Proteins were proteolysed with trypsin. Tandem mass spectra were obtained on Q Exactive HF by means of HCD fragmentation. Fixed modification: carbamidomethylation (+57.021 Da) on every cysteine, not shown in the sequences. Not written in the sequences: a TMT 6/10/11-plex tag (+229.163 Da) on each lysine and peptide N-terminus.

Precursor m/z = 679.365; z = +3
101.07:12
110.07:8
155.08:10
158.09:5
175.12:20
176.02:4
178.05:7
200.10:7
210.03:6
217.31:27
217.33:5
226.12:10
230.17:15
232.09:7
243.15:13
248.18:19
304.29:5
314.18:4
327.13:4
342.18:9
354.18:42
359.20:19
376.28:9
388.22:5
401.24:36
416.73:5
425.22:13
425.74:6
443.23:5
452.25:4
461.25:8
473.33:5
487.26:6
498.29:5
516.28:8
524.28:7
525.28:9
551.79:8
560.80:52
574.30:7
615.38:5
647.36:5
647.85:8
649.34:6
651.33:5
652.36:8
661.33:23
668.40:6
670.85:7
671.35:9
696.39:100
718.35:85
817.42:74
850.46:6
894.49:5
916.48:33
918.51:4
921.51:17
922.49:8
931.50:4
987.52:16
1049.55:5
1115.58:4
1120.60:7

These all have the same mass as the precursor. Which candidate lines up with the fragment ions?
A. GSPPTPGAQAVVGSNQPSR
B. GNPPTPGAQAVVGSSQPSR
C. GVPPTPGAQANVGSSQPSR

GNPPTPGAQAVVGSSQPSR, option B. Matched b and y fragment ions: 4 for A, 18 for B and 7 for C.

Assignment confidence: almost certain, 99%
Fragment ions:
ion	m/z
y(1)	175.12
y(3)	359.20
y(4)	487.26
y(5)	574.30
y(6)	661.33
y(7)	718.35
y(8)	817.42
y(9)	916.48
y(10)	987.52
y(11)	1115.58
y(14)++	670.85
b(2)	401.24
b(3)	498.29
b(5)	696.39
b(7)	850.46
b(8)	921.51
b(9)	1049.55
b(10)	1120.60
y(1)-NH3	158.09
y(3)-NH3	342.18
a(5)	668.40
int PG	155.08
int AQ	200.10
int QP	226.12
int GSS	232.09
int PGAQ	354.18
int PGAQA	425.22
int PGAQAV	524.28
immonium Q	101.07
tag ion	230.17